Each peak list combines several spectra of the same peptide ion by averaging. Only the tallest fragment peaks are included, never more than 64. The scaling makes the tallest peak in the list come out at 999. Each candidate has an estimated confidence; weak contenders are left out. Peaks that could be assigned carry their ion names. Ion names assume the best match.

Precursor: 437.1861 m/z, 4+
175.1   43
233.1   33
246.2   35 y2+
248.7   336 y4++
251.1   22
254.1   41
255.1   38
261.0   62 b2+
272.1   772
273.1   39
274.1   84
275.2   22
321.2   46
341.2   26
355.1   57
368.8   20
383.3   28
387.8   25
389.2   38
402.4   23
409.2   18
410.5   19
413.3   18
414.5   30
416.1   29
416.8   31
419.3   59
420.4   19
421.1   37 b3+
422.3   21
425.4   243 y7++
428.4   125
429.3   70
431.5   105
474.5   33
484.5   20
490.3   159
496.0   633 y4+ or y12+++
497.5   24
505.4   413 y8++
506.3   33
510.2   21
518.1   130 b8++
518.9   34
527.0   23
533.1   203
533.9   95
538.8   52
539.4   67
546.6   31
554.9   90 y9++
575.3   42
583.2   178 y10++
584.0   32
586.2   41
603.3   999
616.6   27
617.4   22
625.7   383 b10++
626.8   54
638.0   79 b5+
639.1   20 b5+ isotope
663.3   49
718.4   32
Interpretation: MEC[Carbamidomethyl]C[Carbamidomethyl]GVC[Carbamidomethyl]HTDLHVK
Est. probability: 0.99
Chemical formula: C69H112N22O23S4
From protein: Alcohol dehydrogenase, propanol-preferring (adhP, P39451)
Residues: 31-44
Organism: Escherichia coli
Order taken from the database: M1-E2, T9-D10, L11-H12, V13-K14

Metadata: Organism(s): Escherichia coli. The data were collected using CID fragmentation. Fragments were measured at unit resolution, so match them within 0.5 m/z.